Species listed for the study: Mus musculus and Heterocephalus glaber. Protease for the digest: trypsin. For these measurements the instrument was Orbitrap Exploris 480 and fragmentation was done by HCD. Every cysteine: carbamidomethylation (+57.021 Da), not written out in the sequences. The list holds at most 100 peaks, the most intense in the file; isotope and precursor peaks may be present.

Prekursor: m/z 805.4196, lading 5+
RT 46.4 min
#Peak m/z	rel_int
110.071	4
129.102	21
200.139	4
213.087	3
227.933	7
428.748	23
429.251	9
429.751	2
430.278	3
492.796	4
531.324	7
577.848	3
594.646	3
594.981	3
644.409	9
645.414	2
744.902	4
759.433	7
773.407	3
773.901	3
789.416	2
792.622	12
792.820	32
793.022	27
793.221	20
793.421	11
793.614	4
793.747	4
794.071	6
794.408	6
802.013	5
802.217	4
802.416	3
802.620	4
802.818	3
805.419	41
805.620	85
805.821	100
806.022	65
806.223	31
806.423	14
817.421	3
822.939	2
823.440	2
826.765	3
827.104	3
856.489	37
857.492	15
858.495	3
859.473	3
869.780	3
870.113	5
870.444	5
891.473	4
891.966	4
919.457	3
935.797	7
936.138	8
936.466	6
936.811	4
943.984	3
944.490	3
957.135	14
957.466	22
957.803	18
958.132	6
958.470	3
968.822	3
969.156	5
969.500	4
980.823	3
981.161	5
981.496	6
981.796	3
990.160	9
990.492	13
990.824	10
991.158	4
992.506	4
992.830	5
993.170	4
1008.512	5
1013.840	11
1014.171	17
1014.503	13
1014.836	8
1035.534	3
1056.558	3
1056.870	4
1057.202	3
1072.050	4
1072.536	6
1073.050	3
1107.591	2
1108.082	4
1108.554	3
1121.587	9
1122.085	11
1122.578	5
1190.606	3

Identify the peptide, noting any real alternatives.
IYEEEVRELREQLAQQQVHVEM(ox)DVAKPDLTAALR
Confidence: 99%

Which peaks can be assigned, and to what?
H immonium (110.071); int. AK (200.139); int. PD (213.087); y8^2 (428.748); y8^2 13C (429.251); y8^2 13C2 (429.751); y4 (430.278); y9^2 (492.796); y5 (531.324); y11^2 (577.848); y16^3 (594.646); y16^3 13C (594.981); y6 (644.409); y6 13C (645.414); y7 (759.433); y14^2 (773.407); prec-CH4SO^5 (792.622); prec-CH4SO^5 13C (792.820); prec-CH4SO^5 13C2 (793.022); prec-CH4SO^5 13C3 (793.221); prec-NH3^5 (802.013); prec-NH3^5 13C (802.217); prec-NH3^5 13C2 (802.416); prec-NH3^5 13C3 (802.620); prec^5 (805.419); prec^5 13C (805.620); prec^5 13C2 (805.821); prec^5 13C3 (806.022); y15^2 (822.939); y15^2 13C (823.440); b20^3 (826.765); b20^3 13C (827.104); y8 (856.489); y8 13C (857.492); y8 13C2 (858.495); y16-CH4SO^2 (859.473); b21^3 (869.780); b21^3 13C (870.113); b21^3 13C2 (870.444); y16^2 (891.473); b7 (919.457); b15^2 (943.984); b15^2 13C (944.490); b23^3 (957.135); b23^3 13C (957.466); b23^3 13C2 (957.803); b23^3 13C3 (958.132); b24^3 (990.160); b24^3 13C (990.492); b24^3 13C2 (990.824); b24^3 13C3 (991.158); b25^3 (1013.840); b25^3 13C (1014.171); b25^3 13C2 (1014.503); b25^3 13C3 (1014.836); b17^2 (1072.050); b18^2 (1121.587); b18^2 13C (1122.085); b18^2 13C2 (1122.578)

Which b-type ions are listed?
b7, b15, b17, b18, b20, b21, b23, b24 and b25.